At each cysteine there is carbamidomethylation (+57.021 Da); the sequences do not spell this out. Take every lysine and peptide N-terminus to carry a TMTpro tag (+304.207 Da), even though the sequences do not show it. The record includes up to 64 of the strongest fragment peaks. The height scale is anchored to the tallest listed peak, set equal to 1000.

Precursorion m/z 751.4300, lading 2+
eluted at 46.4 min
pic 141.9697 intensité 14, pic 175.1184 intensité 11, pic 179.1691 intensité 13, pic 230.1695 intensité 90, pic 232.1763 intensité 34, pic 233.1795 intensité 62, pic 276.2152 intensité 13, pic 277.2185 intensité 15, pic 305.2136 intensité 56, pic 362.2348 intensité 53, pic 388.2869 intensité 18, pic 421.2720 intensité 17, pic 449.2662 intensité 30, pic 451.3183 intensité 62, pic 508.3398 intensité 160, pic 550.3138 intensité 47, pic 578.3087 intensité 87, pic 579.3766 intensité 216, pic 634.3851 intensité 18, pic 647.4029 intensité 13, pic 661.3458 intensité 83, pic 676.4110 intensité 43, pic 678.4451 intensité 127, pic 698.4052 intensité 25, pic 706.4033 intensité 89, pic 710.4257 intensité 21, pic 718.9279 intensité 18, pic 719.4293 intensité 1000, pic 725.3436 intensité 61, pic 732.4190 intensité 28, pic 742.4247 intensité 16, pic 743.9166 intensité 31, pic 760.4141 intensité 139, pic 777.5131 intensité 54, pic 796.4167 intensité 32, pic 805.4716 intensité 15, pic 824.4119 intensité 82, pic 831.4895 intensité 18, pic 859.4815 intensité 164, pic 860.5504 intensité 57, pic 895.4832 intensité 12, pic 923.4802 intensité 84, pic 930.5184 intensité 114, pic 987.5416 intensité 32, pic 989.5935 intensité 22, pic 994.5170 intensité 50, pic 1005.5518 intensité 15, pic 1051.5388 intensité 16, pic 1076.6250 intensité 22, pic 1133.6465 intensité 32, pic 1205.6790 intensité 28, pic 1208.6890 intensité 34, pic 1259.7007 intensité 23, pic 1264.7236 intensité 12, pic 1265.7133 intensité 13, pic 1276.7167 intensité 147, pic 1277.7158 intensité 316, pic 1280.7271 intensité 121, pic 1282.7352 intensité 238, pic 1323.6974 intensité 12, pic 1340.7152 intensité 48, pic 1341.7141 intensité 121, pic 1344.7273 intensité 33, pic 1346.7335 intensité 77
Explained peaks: [(451.3183, "y1 +K"), (508.3398, "y2 +G"), (579.3766, "y3 +A"), (678.4451, "y4 +V"), (777.5131, "y5 +V"), (362.2348, "b1 +G"), (449.2662, "b2 +S"), (578.3087, "b3 +E"), (725.3436, "b4 +M[+15.9949]"), (824.4119, "b5 +V"), (923.4802, "b6 +V"), (994.5170, "b7 +A"), (1051.5388, "b8 +G"), (860.5504, "y6-CH4SO"), (989.5935, "y7-CH4SO"), (1076.6250, "y8-CH4SO"), (661.3458, "b4-CH4SO"), (760.4141, "b5-CH4SO"), (859.4815, "b6-CH4SO"), (930.5184, "b7-CH4SO"), (987.5416, "b8-CH4SO"), (421.2720, "a2"), (550.3138, "a3"), (796.4167, "a5"), (895.4832, "a6"), (719.4293, "prec-CH4SO^2+"), (742.4247, "prec-H2O^2+"), (305.2136, "intact tag")]
Call: GSEM[+15.9949]VVAGK, very high
PTMs: oxidation on M4
Precursor mass error: -0.8 ppm
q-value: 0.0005
Protein: Inter-alpha-trypsin inhibitor heavy chain H4 (ITIH4, Q14624)
Position in protein: 488-496
Species: Homo sapiens
Precursor neutral mass: 1500.845 Da

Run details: The sample material stems from Homo sapiens. Proteins were digested with trypsin. Spectra from Orbitrap Exploris 480, fragmentation method HCD.